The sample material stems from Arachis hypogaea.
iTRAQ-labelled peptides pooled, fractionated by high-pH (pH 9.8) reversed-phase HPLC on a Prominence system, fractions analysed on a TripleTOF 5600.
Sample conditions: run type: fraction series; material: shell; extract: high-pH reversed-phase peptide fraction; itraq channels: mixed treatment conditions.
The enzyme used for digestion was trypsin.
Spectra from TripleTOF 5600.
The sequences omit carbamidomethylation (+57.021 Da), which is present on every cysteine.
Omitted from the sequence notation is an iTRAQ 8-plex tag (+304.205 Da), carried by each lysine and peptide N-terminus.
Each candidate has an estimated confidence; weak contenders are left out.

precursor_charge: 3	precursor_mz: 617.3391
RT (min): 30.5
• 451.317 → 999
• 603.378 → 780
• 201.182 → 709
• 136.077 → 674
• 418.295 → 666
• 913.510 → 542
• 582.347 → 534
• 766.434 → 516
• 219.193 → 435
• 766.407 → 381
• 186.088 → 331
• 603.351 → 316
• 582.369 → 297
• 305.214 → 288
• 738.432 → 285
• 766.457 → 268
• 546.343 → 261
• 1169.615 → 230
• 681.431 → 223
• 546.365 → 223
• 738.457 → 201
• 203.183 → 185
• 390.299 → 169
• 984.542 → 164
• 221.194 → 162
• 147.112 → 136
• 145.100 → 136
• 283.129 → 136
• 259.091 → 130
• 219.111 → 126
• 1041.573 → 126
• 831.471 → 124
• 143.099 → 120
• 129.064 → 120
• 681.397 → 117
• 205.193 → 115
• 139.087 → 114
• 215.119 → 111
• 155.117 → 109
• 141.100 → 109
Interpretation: LQGYFAGQVMK
Probability: 99%
Not ruled out: none
Formula: C71[13C]14H136N20[15N]2O21S
Theoretical neutral mass: 1849.0381 Da
Mass error: -23.0 ppm
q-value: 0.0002
Source protein: Glutamyl-tRNA(Gln) amidotransferase subunit B, chloroplastic/mitochondrial (GATB, A0A445DNI1)
Residues: 513-523
Protein's organism: Arachis hypogaea
Stretches of unproven order: none
What each peak is:
• 451.317 → 999 (y1)
• 603.378 → 780 (b3)
• 201.182 → 709 (?)
• 136.077 → 674 (imm Y)
• 418.295 → 666 (b1)
• 913.510 → 542 (b5)
• 582.347 → 534 (?)
• 766.434 → 516 (b4)
• 219.193 → 435 (?)
• 766.407 → 381 (?)
• 186.088 → 331 (internal QG)
• 603.351 → 316 (?)
• 582.369 → 297 (y2)
• 305.214 → 288 (intact tag)
• 738.432 → 285 (?)
• 766.457 → 268 (?)
• 546.343 → 261 (?)
• 1169.615 → 230 (b8)
• 681.431 → 223 (y3)
• 546.365 → 223 (b2)
• 738.457 → 201 (a4)
• 203.183 → 185 (?)
• 390.299 → 169 (a1)
• 984.542 → 164 (b6)
• 221.194 → 162 (?)
• 147.112 → 136 (?)
• 145.100 → 136 (?)
• 283.129 → 136 (?)
• 259.091 → 130 (?)
• 219.111 → 126 (internal FA)
• 1041.573 → 126 (b7)
• 831.471 → 124 (?)
• 143.099 → 120 (?)
• 129.064 → 120 (internal AG)
• 681.397 → 117 (?)
• 205.193 → 115 (?)
• 139.087 → 114 (?)
• 215.119 → 111 (?)
• 155.117 → 109 (?)
• 141.100 → 109 (?)